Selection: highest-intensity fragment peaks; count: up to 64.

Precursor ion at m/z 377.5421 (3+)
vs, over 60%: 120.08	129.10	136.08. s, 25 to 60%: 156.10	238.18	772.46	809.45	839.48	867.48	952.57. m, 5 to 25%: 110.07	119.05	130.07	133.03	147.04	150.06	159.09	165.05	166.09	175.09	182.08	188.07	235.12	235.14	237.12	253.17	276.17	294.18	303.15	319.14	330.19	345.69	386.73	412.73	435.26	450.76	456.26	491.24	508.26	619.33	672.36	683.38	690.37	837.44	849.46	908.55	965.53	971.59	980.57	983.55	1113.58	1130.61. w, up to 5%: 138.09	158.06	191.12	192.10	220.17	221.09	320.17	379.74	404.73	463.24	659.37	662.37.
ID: YRNGKAFKF
Match confidence: 99%
Mods: none; Molecular formula: C54H79N15O12; Error: +1.1 ppm; Explained intensity: 37%; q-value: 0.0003; Neutral mass: 1129.604 Da
Fragment assignments: y1 = 166.09, y2 = 294.18, b2 = 320.17, b4 = 491.24, b5 = 619.33, b6 = 690.37, b6^2+ = 345.69, b7 = 837.44, b8 = 965.53, y2-H2O = 276.17, b2-NH3 = 303.15, b6-H2O = 672.36, a4 = 463.24, a6 = 662.37, a7 = 809.45, precursor = 1130.61, RNGK internal = 456.26, imm F = 120.08, imm Y = 136.08

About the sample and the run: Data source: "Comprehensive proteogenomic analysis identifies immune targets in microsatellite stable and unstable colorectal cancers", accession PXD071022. Material from Homo sapiens was analysed. The sample: material: primary tumor tissue (colon); clinical group: colorectal adenocarcinoma; extract: HLA class I peptides (W6/32 immunoprecipitation). The experiment did not involve protease digestion of the sample. Acquired on Orbitrap Ascend.